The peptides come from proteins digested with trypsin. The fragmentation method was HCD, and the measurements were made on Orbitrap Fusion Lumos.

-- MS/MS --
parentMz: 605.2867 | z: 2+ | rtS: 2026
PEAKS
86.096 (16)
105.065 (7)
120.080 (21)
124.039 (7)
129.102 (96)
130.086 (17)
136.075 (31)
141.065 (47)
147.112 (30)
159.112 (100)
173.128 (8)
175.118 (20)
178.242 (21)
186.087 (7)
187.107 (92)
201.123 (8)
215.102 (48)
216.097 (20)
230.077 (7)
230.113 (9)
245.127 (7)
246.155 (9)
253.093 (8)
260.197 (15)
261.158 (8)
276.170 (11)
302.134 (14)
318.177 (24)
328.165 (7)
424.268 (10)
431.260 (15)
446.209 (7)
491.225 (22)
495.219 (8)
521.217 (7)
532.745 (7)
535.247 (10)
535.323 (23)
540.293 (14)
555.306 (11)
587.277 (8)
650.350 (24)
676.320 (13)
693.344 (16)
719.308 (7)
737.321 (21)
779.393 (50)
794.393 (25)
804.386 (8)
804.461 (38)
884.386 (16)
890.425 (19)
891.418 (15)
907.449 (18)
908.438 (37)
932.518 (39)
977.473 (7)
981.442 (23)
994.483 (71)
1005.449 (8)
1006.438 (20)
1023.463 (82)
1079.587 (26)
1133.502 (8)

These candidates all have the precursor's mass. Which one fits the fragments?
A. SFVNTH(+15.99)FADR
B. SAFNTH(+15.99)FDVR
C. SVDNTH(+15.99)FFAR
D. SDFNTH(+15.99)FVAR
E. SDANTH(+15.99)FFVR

Final answer: C, SVDNTH(+15.99)FFAR. Ion types: b and y; matched: 1 for A, 1 for B, 9 for C, 2 for D and 1 for E.

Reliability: fairly high, 90%
Assignments: 175.118 (y_1), 246.155 (y_2), 540.293 (y_4), 693.344 (y_5), 794.393 (y_6), 908.438 (y_7), 1023.463 (y_8), 187.107 (b_2), 302.134 (b_3), 676.320 (y_5-NH3), 890.425 (y_7-H2O), 446.209 (y_7-NH3^2), 1005.449 (y_8-H2O), 1006.438 (y_8-NH3), 159.112 (a_2), 120.080 (Imm-F)